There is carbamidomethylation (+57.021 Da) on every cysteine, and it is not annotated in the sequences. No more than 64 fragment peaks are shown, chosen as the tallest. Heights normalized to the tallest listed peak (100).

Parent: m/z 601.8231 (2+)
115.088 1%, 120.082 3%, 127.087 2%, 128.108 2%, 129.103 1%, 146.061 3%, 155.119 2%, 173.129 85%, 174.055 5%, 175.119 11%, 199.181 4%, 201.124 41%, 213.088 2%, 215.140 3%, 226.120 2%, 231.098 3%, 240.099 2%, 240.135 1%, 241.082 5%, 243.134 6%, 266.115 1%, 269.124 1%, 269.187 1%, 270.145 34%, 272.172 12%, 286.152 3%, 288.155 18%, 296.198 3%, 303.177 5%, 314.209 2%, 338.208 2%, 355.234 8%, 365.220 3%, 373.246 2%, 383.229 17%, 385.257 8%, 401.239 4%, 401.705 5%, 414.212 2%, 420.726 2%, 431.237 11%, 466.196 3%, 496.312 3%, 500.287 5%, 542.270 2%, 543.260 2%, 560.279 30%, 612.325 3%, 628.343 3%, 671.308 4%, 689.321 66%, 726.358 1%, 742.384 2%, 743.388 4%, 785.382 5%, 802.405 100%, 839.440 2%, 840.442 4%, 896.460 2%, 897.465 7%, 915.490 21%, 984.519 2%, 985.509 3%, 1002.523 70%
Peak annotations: y1 175.119; y2 303.177; y3 431.237; y4 560.279; y5 689.321; y6 802.405; y6(2+) 401.705; y7 915.490; y8 1002.523; b2 201.124; b3 288.155; b4 401.239; y2-NH3 286.152; y3-NH3 414.212; y4-H2O 542.270; y5-H2O 671.308; y6-NH3 785.382; y8-H2O 984.519; b3-H2O 270.145; b4-H2O 383.229; b5-H2O 496.312; a2 173.129; a4 373.246; LE-CO internal 215.140; LE internal 243.134; LSI-H2O internal 296.198; LSI internal 314.209
Call: SLSILEEQQR (99%)
Mods: none | Chemical formula: C50H87N15O19 | Precursor error: +1.1 ppm | Matched intensity: 82% | Protein match: TATA-box-binding protein (TBP, P20226) | Organism: Homo sapiens | Neutral mass: 1201.632 Da | Stretches of unproven order: S1-L2

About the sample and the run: Sample from Homo sapiens. Precursor fragmentation: HCD.